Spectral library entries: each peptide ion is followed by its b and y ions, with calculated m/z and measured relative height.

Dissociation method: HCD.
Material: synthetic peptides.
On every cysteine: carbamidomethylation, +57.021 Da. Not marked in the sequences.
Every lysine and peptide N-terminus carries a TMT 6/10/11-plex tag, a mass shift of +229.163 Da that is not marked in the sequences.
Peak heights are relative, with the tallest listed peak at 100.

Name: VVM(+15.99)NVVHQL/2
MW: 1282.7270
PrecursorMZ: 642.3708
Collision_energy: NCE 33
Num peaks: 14
132.1019 1 y1
260.1605 30 y2
329.2386 17 b1
397.2194 100 y3
428.3070 12 b2
496.2878 9 y4
512.7942 65 b7++
575.3424 9 b3
576.8235 45 b8++
689.3854 21 b4
788.4538 41 b5
887.5222 61 b6
955.5030 1 y8
1024.5811 7 b7

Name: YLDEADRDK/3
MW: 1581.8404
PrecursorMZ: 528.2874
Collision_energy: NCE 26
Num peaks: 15
324.2055 31 y3++
376.2757 7 y1
381.7190 1 y4++
393.2336 3 b1
417.2375 32 y5++
481.7589 100 y6++
491.3027 7 y2
539.2723 1 y7++
546.7798 5 b7++
595.8144 4 y8++
604.2933 6 b8++
621.3445 50 b3
750.3871 16 b4
821.4243 2 b5
936.4512 10 b6

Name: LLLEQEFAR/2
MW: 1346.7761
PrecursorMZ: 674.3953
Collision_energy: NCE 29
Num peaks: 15
175.1190 65 y1
246.1561 8 y2
343.2543 94 b1
393.2245 77 y3
456.3383 67 b2
569.4224 54 b3
650.3256 82 y5
698.4650 87 b4
779.3682 33 y6
826.5236 24 b5
892.4523 56 y7
955.5662 100 b6
1005.5364 79 y8
1102.6345 30 b7
1173.6716 45 b8

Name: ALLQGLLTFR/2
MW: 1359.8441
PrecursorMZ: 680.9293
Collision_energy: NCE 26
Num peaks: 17
175.1190 87 y1
301.2073 100 b1
322.1874 12 y2
414.2914 86 b2
423.2350 20 y3
527.3754 67 b3
536.3191 13 y4
655.4340 62 b4
706.4246 57 y6
712.4555 38 b5
825.5396 56 b6
834.4832 79 y7
938.6236 75 b7
947.5673 67 y8
1039.6713 35 b8
1060.6514 88 y9
1186.7397 21 b9

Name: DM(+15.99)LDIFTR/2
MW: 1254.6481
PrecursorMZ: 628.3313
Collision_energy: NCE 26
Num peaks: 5
175.1190 22 y1
345.1971 22 b1
536.3191 100 y4
720.3436 67 b4
833.4276 11 b5

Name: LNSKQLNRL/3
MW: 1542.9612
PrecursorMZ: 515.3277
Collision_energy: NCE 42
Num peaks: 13
132.1019 3 y1
288.2030 2 y2
343.2543 7 b1
402.2459 4 y3
451.2972 22 b4++
457.2972 7 b2
500.8269 1 y6++
515.3265 100 b5++
544.3292 5 b3
571.8685 8 b6++
601.3644 11 y8++
628.8900 11 b7++
643.3886 3 y5

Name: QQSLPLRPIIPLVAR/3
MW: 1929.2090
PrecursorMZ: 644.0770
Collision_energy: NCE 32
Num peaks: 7
175.1190 40 y1
526.8243 60 b7++
686.4034 40 b4
688.4348 20 b10++
793.5032 40 b12++
843.0374 40 b13++
878.5822 100 y8

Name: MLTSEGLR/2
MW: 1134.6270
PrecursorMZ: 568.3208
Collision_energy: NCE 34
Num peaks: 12
175.1190 100 y1
288.2030 3 y2
345.2245 93 y3
361.2107 48 b1
474.2948 26 b2
561.2991 11 y5
575.3424 26 b3
662.3745 31 b4
775.4308 30 y7
791.4171 41 b5
848.4385 53 b6
961.5226 19 b7

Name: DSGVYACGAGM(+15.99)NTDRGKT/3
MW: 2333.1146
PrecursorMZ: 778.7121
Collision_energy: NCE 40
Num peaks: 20
120.0655 1 y1
345.1971 68 b1
345.7266 72 y4++
403.2401 29 y5++
432.2292 23 b2
453.7639 6 y6++
477.3234 9 y2
489.2506 56 b3
510.7854 15 y7++
534.3448 36 y3
588.3190 100 b4
690.4460 14 y4
751.3824 73 b5
805.4730 2 y5
822.4195 44 b6
982.4501 9 b7
1020.5635 2 y7
1039.4716 12 b8
1110.5087 8 b9
1167.5302 7 b10

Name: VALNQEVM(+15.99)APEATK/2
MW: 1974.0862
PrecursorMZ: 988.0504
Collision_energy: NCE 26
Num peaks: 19
329.2386 44 b1
376.2757 33 y1
400.2757 33 b2
477.3234 22 y2
513.3598 44 b3
548.3605 33 y3
627.4027 33 b4
755.4613 22 b5
774.4559 100 y5
845.4930 44 y6
884.5039 44 b6
983.5723 44 b7
992.5284 22 y7
1091.5968 22 y8
1130.6077 22 b8
1201.6448 33 b9
1220.6394 11 y9
1462.7410 11 y11
1646.8621 11 y13

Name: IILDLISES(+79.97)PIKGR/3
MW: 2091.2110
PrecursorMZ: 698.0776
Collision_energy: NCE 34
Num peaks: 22
175.1190 5 y1
232.1404 9 y2
295.2028 8 y3++
343.2543 7 b1
351.7448 1 y4++
400.2712 100 y5++
456.3383 5 b2
483.7704 5 y6++
569.4224 4 b3
589.3983 2 y3
591.8077 3 y8++
684.4493 23 b4
704.8918 10 y10++
797.5334 8 b5
799.5352 2 y5
818.9473 2 y12++
875.4893 3 y13++
910.6175 8 b6
931.0462 3 b12++
959.5569 2 b13++
997.6495 2 b7
1126.6921 2 b8